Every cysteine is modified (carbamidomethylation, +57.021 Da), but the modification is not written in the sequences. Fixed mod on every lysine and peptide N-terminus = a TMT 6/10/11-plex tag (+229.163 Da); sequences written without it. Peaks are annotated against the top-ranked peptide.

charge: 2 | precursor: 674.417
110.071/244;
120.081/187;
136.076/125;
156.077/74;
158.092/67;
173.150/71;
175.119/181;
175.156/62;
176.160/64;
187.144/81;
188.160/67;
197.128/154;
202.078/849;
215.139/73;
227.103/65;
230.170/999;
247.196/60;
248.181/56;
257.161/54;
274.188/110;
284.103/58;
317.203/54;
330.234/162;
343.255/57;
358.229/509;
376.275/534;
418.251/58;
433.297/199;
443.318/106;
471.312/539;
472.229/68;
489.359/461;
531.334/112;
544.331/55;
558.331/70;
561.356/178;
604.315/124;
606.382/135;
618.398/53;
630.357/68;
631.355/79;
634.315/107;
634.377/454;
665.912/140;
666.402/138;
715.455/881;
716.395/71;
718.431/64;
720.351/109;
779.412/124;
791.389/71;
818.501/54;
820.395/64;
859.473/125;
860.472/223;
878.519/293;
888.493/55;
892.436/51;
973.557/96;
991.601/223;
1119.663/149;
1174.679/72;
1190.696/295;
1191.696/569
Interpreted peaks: intact tag at 230.17, y(1) at 376.28, y(2) at 489.36, b(6) at 859.47, b(3) at 531.33, y(4) at 718.43, b(2) at 418.25, b(1) at 317.20
Suggested sequence: STLVNDLK
P(correct): 90%
Formula: C54[13C]8H108N12[15N]2O18; Bond coverage: 6 of 7; Neutral mass: 1346.819 Da; Stretches of unproven order: N5-D6

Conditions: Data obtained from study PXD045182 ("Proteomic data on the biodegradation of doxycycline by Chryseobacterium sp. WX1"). Taxonomy: Chryseobacterium sp. P567. Conditions of this sample: strain: WX1; material: cells; time: 24 h; medium: doxycycline degradation medium. The proteins underwent trypsin digestion. For these measurements the instrument was Orbitrap Exploris 480 and fragmentation was done by HCD.